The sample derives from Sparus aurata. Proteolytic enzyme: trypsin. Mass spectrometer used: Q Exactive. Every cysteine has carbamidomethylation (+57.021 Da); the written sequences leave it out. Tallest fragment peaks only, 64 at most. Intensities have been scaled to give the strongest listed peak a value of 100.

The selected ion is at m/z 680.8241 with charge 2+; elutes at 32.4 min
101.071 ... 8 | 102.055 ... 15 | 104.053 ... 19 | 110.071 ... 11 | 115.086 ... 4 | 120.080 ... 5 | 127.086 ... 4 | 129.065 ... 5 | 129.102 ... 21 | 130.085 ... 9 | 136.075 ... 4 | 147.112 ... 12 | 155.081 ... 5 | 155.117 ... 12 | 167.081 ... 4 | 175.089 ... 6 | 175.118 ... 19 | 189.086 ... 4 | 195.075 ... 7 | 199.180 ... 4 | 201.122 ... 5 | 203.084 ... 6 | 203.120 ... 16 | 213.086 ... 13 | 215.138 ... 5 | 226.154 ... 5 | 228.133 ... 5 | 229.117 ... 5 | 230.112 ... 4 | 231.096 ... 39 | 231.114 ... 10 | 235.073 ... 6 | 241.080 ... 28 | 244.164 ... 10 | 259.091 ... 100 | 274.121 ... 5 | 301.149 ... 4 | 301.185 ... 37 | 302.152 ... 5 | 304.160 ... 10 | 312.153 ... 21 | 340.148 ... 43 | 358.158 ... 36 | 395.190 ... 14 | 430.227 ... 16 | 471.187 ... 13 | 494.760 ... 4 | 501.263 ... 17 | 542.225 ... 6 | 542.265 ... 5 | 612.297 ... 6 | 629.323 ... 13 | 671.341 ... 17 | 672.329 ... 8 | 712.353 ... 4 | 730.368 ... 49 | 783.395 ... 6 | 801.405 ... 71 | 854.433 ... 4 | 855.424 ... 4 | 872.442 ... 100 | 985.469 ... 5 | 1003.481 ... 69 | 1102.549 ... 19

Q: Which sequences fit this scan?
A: EEVMAATQAEGPK
Match confidence: 99%

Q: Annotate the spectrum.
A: 101.071 = Imm-Q, 102.055 = a1+, 104.053 = Imm-M, 127.086 = int. GP-CO, 129.102 = y1-H2O+, 130.085 = y1-NH3+, 147.112 = y1+, 155.081 = int. GP, 175.089 = int. MA-CO, 201.122 = int. EV-CO, 203.084 = int. MA, 203.120 = int. VM-CO, 226.154 = y2-H2O+, 229.117 = int. EV, 230.112 = int. TQ, 231.096 = a2+, 231.114 = int. VM, 241.080 = b2-H2O+, 244.164 = y2+, 259.091 = b2+, 274.121 = int. MAA, 301.149 = int. ATQ, 301.185 = y3+, 302.152 = int. VMA, 340.148 = b3-H2O+, 358.158 = b3+, 430.227 = y4+, 471.187 = b4-H2O+, 501.263 = y5+, 542.225 = b5-H2O+, 612.297 = y6-NH3+, 629.323 = y6+, 712.353 = y7-H2O+, 730.368 = y7+, 783.395 = y8-H2O+, 801.405 = y8+, 854.433 = y9-H2O+, 872.442 = y9+, 985.469 = y10-H2O+, 1003.481 = y10+, 1102.549 = y11+

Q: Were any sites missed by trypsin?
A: There are none.

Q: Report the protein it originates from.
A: peptidylprolyl isomerase (PPWD1, A0A671WNU3), residues 478 to 490.

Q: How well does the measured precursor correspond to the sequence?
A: Referenced to the computed m/z of 680.8243, the error is -0.3 ppm.